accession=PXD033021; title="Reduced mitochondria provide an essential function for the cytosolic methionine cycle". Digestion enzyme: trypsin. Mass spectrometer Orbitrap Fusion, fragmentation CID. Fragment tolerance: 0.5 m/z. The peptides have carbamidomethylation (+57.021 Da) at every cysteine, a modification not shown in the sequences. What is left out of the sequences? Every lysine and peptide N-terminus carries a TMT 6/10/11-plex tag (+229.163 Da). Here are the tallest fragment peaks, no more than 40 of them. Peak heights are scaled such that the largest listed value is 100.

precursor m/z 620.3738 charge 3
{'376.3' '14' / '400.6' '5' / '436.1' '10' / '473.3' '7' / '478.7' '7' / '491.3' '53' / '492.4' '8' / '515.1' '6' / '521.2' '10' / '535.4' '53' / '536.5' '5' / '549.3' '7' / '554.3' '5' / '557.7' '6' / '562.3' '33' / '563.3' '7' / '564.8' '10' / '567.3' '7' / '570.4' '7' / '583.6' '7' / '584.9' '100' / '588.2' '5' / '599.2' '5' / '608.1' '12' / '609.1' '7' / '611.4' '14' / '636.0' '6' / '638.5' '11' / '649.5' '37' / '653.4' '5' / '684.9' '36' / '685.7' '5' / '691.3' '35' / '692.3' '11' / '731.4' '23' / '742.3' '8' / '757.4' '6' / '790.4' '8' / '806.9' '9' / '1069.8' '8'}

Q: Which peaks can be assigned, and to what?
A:
376.3: y1
473.3: y2-H2O
478.7: b6(2+)
491.3: y2
492.4: y2 iso1
535.4: b7(2+)
562.3: y3
563.3: y3 iso1
564.8: y8(2+)
567.3: b3-NH3
584.9: b8(2+)
638.5: y9(2+)
649.5: b9(2+)
684.9: b10(2+)
691.3: y4
692.3: y4 iso1
731.4: b4
790.4: y5

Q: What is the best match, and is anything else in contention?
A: QLLFPQLVEADK
Confidence: secure